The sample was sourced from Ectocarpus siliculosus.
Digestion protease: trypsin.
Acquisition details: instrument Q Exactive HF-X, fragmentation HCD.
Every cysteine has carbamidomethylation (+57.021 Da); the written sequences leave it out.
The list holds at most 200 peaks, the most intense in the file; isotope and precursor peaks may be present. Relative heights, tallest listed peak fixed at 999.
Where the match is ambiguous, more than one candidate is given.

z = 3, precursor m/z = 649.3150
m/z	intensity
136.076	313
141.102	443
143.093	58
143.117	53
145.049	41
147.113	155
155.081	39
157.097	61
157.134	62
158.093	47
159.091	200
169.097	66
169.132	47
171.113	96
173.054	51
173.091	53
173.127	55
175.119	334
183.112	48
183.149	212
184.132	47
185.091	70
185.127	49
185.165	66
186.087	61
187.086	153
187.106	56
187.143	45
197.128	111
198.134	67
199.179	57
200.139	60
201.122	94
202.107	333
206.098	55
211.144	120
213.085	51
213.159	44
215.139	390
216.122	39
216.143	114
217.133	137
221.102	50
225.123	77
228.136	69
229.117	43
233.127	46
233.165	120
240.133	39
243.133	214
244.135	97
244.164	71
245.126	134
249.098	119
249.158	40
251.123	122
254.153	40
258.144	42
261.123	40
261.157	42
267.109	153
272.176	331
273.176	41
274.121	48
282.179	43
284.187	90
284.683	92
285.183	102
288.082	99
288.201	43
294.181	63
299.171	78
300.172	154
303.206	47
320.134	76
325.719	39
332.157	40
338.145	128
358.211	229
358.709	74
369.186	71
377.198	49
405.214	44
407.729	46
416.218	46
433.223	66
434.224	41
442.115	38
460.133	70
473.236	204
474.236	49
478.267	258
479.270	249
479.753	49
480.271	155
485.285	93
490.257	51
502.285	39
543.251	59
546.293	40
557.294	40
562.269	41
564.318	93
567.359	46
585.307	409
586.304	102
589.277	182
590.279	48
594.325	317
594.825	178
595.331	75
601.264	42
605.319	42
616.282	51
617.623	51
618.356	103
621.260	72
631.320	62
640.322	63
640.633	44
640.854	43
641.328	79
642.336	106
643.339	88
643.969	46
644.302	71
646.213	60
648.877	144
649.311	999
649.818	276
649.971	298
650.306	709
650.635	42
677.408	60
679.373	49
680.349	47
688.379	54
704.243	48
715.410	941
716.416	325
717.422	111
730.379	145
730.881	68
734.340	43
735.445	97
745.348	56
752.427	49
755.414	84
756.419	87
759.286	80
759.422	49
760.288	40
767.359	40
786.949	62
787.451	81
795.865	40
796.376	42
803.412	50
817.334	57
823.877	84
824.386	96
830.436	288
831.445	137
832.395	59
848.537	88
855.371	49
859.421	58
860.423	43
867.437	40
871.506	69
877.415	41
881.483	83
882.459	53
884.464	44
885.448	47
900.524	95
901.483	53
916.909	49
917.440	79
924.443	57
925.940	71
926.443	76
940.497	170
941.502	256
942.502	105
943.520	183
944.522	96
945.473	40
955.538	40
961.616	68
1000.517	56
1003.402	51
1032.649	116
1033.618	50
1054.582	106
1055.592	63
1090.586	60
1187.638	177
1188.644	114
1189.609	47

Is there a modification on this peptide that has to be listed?
Negative.

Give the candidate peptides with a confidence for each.
LWGDDGDPFLDPSEVKR
Estimated probability: 0.99

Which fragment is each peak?
158.093 (y1-NH3) | 159.091 (imm W) | 175.119 (y1) | 272.176 (a2) | 273.176 (a2 13C) | 288.082 (internal GDD) | 300.172 (b2) | 358.211 (y6++) | 358.709 (y6++ 13C) | 473.236 (internal DPFL) | 474.236 (internal DPFL 13C) | 594.325 (y10++) | 594.825 (y10++ 13C) | 595.331 (y10++ 13C2) | 618.356 (y5) | 649.311 (precursor+++) | 680.349 (y12++) | 715.410 (y6) | 716.416 (y6 13C) | 717.422 (y6 13C2) | 759.286 (b7) | 760.288 (b7 13C) | 823.877 (y15++) | 824.386 (y15++ 13C) | 830.436 (y7) | 831.445 (y7 13C) | 877.415 (b16-H2O++) | 943.520 (y8) | 944.522 (y8 13C) | 1003.402 (b9) | 1090.586 (y9) | 1187.638 (y10) | 1188.644 (y10 13C)